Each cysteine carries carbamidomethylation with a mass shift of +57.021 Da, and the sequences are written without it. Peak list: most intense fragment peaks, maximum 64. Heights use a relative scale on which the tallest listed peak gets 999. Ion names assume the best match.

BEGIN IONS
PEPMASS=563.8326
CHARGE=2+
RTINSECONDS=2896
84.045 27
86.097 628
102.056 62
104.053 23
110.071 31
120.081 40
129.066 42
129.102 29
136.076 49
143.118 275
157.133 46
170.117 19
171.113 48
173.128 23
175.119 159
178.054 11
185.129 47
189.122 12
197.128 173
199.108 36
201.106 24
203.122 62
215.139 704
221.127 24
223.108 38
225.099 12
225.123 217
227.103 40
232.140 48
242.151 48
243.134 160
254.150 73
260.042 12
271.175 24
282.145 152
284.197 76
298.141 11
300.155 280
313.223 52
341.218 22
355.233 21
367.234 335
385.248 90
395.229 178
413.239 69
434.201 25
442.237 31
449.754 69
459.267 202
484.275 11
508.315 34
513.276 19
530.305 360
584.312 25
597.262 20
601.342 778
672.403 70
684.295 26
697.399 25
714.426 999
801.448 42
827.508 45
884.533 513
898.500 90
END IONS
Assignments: {"175.12": "y1 +R", "459.27": "y4 +GNL", "530.31": "y5 +A", "601.34": "y6 +A", "714.43": "y7 +L", "827.51": "y8 +I", "884.53": "y9 +G", "243.13": "b2 +EI", "300.16": "b3 +G", "413.24": "b4 +I", "271.18": "y2-17", "442.24": "y4-17", "513.28": "y5-17", "584.31": "y6-17", "697.40": "y7-17", "225.12": "b2-18", "282.15": "b3-18", "395.23": "b4-18", "508.32": "b5-18", "102.06": "a1", "215.14": "a2", "385.25": "a4", "129.07": "int. AG", "143.12": "int. IG-28", "157.13": "int. LA-28", "171.11": "int. IG", "185.13": "int. LA", "284.20": "int. IGI", "355.23": "int. GILA", "84.05": "E-18 immonium", "86.10": "L/I immonium"}
Peptide: EIGILAAGNLR 99%
Elemental formula: C49H87N15O15
Calculated mass: 1125.6506 Da
Bond coverage: 7 of 10
Order not fixed by the main ion series: E1-I2, G8-L10

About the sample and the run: Sample organism: Frankia alni ACN14a. Recorded for this sample: strain: ACN14a. The digestion used trypsin. The instrument was Q Exactive.